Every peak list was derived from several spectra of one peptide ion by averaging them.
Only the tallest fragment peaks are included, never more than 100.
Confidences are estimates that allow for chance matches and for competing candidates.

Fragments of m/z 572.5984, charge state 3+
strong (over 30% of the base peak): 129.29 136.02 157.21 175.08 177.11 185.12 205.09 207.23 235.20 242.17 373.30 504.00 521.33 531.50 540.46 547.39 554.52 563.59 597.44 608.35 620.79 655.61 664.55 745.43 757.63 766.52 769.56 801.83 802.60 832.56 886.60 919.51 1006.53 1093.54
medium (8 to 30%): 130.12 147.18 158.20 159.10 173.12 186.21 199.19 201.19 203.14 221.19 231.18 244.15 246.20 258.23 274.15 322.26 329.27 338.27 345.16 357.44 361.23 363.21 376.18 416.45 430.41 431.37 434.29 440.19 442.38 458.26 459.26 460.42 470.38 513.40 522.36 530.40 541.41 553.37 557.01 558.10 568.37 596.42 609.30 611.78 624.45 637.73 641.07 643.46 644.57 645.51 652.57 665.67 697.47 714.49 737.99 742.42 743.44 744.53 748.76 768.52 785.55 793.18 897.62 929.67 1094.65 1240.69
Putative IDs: {"LAGFSFSSSSHSSMQR": "99%"}
Mods: none | Elemental formula: C72H110N22O25S | Calculated monoisotopic mass: 1714.7733 Da | Intensity explained: 41% | Bonds covered: 14 of 15 | Residues whose order the peaks leave open: M14-Q15
Annotated peaks: a2 or y1-H2O = 157.21 | y1 = 175.08 | b2 = 185.12 | b3 = 242.17 | y6^2 = 373.30 | y3 = 434.29 | y9^2 = 504.00 | y4 = 521.33 | y4 iso1 = 522.36 | y10^2 = 547.39 | y5 = 608.35 | y5 iso1 = 609.30 | y11^2 = 620.79 | y12^2 = 664.55 | y13^2 = 737.99 | y6 = 745.43 | y14^2 = 766.52 | y15^2 = 801.83 | y7 = 832.56 | y8 = 919.51 | y9 = 1006.53 | y10 = 1093.54 | y10 iso1 = 1094.65 | y11 = 1240.69

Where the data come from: The sample originates from Zea mays. Note that fragmentation was by HCD. MS2 resolution: low (0.5 m/z tolerance).